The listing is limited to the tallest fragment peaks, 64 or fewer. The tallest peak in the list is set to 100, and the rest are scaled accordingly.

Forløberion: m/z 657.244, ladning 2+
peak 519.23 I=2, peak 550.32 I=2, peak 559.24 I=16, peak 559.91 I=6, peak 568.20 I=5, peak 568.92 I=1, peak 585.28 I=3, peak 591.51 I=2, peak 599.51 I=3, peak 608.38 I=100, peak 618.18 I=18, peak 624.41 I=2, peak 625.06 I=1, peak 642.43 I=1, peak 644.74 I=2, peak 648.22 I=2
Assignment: unknown
Neutral mass: 1312.473 Da

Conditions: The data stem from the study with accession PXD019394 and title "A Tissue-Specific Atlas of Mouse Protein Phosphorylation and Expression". The sample was taken from Mus musculus. The sample: run type: fraction series; material: testis; extract: phosphopeptides, SCX-IMAC enrichment; fraction: 11. Digestion of the proteins employed trypsin. Setup: LTQ Orbitrap, CID. MS2 resolution: low (0.5 m/z tolerance).